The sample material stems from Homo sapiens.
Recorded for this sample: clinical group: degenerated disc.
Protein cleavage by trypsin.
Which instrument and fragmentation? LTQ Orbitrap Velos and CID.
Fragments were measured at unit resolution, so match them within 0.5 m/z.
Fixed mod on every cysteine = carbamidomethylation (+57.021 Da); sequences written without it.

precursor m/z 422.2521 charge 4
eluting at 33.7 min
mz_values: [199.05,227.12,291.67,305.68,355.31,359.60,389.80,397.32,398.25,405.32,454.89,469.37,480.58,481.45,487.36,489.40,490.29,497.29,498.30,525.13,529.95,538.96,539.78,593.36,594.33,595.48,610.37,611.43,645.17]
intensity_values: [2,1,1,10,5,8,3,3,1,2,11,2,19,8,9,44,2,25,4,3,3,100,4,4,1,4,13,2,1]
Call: RIKPIVWPSLPDHK
Confidence: fairly confident
PTMs: none | Formula: C80H128N22O18 | Calculated monoisotopic mass: 1684.9777 Da | Backbone bonds with an ion: 2 of 13 | Protein's organism: Homo sapiens | Observed mass: 1684.979 Da | Stretches of unproven order: R1-W7, P8-S9, L10-K14
Fragment assignments:
- b9++, 538.96
- y7++, 397.32